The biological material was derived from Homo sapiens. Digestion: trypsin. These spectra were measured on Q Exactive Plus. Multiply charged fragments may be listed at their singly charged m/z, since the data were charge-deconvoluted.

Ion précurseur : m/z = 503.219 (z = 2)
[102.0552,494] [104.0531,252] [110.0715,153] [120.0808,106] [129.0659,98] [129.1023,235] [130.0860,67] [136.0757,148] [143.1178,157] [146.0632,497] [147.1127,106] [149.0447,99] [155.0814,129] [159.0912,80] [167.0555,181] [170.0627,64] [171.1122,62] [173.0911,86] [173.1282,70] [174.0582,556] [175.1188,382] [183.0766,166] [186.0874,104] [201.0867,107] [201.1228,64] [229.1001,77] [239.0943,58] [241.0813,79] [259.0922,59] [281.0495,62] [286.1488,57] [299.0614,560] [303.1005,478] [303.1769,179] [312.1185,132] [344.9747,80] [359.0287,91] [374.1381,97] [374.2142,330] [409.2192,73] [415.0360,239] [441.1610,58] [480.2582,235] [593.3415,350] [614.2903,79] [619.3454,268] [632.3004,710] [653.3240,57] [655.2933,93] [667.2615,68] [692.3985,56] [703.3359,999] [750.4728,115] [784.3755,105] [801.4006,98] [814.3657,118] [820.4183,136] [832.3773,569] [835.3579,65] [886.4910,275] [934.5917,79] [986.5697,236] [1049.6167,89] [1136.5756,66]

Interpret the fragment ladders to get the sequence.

Precursor at m/z 503.219 and 2+, hence neutral mass 1004.423 Da.

y series (read from the C-terminus; start 19.018, water plus a proton):
y1 175.1188: +156.1010 = R
y2 303.1769: +128.0581 = Q
y3 374.2142: +71.0373 = A
y5 632.3004: +258.0862 = a gap consistent with E + E
y6 703.3359: +71.0355 = A
y7 832.3773: +129.0414 = E
Delta mass, final y ion to intact peptide (MH+): 173.05 = M with the terminal +42.01

b ladder (N-terminus first), start = proton (1.007):
b1 174.0582: +173.0509 = M with the terminal +42.01
b2 303.1005: +129.0423 = E
b3 374.1381: +71.0376 = A

Sequence with mass gaps: [Acetyl]-MEA<gap 258.0862>AQR.

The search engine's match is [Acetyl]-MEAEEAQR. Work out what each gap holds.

The gap of 258.0862 is EE, calculated 258.085.
Whole peptide: calculated 1004.423 Da, measured 1004.423.

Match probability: 0.99
Assigned peaks: 102.0552 [immonium E], 104.0531 [immonium M], 146.0632 [a1], 173.0911 [EA-CO internal], 174.0582 [b1], 175.1188 [y1], 183.0766 [EA-H2O internal], 201.0867 [EA internal], 241.0813 [EE-H2O internal], 259.0922 [EE internal], 286.1488 [y2-NH3], 303.1005 [b2], 303.1769 [y2], 374.1381 [b3], 374.2142 [y3], 614.2903 [y5-H2O], 632.3004 [y5], 703.3359 [y6], 814.3657 [y7-H2O], 832.3773 [y7]